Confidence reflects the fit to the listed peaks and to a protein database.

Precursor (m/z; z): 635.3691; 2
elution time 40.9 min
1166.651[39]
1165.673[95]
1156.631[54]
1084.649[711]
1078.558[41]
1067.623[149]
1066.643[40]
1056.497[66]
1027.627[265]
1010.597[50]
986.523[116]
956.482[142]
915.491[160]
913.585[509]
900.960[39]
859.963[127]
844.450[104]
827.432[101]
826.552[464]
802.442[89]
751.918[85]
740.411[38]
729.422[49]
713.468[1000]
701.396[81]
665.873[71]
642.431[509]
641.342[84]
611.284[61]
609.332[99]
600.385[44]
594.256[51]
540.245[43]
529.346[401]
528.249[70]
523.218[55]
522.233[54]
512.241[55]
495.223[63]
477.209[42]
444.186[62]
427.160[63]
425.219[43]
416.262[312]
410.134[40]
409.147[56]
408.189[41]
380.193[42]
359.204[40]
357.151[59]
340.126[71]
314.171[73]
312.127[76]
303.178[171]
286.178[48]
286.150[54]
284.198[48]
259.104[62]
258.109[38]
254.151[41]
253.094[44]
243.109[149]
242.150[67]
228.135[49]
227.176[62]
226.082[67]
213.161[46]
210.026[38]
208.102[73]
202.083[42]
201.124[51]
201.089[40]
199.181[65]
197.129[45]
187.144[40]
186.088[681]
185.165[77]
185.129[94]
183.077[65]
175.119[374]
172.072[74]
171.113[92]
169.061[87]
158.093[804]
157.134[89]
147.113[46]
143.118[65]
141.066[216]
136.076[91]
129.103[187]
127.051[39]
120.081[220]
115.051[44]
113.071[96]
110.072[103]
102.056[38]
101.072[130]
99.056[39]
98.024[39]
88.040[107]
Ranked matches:
1. [+57.0215]-GAGNSLALLIQR | 0.75
2. something else | 0.25
Neutral mass: 1268.724 Da
Matched peaks:
101.072 → imm. Q
115.051 → b1
157.134 → int. LA-CO
158.093 → a2
172.072 → int. GN
175.119 → y1
185.129 → int. LA
186.088 → b2
199.181 → int. LL-CO
201.124 → int. SL
202.083 → int. NS
227.176 → int. LL
242.150 → int. IQ
243.109 → b3
259.104 → int. GNS
286.150 → y2-NH3
303.178 → y2
340.126 → b4-NH3
357.151 → b4
416.262 → y3
427.160 → b5-NH3
444.186 → b5
529.346 → y4
540.245 → b6-NH3
611.284 → b7-NH3
642.431 → y5
713.468 → y6
826.552 → y7
913.585 → y8
1010.597 → y9-NH3
1027.627 → y9
1066.643 → y10-H2O
1067.623 → y10-NH3
1084.649 → y10

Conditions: The biological source of the sample is Burkholderia sp. H5.7(2011). Sample details: strain: SRS-46; genome: SAMN08567954; material: cells; treatment: untreated (no uranium); dose: 0 µM uranium; time: 1 day; medium: 4 M medium with 0.04% yeast extract. Digestion was done with trypsin. Instrument used: Q Exactive.